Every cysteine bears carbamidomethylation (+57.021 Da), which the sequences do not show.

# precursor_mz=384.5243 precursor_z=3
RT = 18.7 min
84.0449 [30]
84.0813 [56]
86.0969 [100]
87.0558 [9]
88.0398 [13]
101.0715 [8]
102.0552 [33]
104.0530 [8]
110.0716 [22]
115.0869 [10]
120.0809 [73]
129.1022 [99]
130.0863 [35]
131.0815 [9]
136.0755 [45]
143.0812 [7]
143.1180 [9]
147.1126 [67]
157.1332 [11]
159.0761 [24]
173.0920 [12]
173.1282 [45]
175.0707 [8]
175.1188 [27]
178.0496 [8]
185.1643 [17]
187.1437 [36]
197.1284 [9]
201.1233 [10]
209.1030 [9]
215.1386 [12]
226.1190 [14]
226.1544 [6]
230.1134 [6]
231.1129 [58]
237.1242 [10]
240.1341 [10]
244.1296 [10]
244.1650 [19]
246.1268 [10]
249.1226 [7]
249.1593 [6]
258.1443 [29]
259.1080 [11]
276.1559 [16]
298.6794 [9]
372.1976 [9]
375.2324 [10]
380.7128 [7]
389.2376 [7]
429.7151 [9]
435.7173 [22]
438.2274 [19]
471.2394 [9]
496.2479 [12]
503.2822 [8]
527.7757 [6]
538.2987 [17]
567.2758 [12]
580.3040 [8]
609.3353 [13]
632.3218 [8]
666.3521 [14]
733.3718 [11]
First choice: EFDKENIEK
Assignment confidence: fairly confident, 90%
Other candidates: EFDEKNIEK (doubtful, 5%)
Another sequence also explains some of the peaks.
Monoisotopic mass: 1150.5506 Da; Mass error: +0.4 ppm; Matched intensity: 50%; Cleavages seen: 7 of 8; Precursor neutral mass: 1150.551 Da; Residues the ladder does not order: E1-F2
Ions assigned for the first candidate:
84.0449 [30] (imm E-H2O)
84.0813 [56] (imm K-NH3)
86.0969 [100] (imm L/I)
87.0558 [9] (imm N)
88.0398 [13] (imm D)
101.0715 [8] (?)
102.0552 [33] (a1)
104.0530 [8] (?)
110.0716 [22] (?)
115.0869 [10] (?)
120.0809 [73] (imm F)
129.1022 [99] (y1-H2O)
130.0863 [35] (y1-NH3)
131.0815 [9] (?)
136.0755 [45] (?)
143.0812 [7] (?)
143.1180 [9] (?)
147.1126 [67] (y1)
157.1332 [11] (?)
159.0761 [24] (?)
173.0920 [12] (?)
173.1282 [45] (?)
175.0707 [8] (?)
175.1188 [27] (?)
178.0496 [8] (?)
185.1643 [17] (?)
187.1437 [36] (?)
197.1284 [9] (?)
201.1233 [10] (?)
209.1030 [9] (?)
215.1386 [12] (?)
226.1190 [14] (?)
226.1544 [6] (?)
230.1134 [6] (?)
231.1129 [58] (?)
237.1242 [10] (?)
240.1341 [10] (?)
244.1296 [10] (?)
244.1650 [19] (?)
246.1268 [10] (?)
249.1226 [7] (a2)
249.1593 [6] (?)
258.1443 [29] (y2-H2O)
259.1080 [11] (b2-H2O)
276.1559 [16] (y2)
298.6794 [9] (?)
372.1976 [9] (y6-NH3²⁺)
375.2324 [10] (?)
380.7128 [7] (y6²⁺)
389.2376 [7] (y3)
429.7151 [9] (y7-NH3²⁺)
435.7173 [22] (?)
438.2274 [19] (y7²⁺)
471.2394 [9] (?)
496.2479 [12] (?)
503.2822 [8] (y4)
527.7757 [6] (?)
538.2987 [17] (?)
567.2758 [12] (?)
580.3040 [8] (?)
609.3353 [13] (?)
632.3218 [8] (y5)
666.3521 [14] (?)
733.3718 [11] (?)

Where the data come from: Cleaved with trypsin.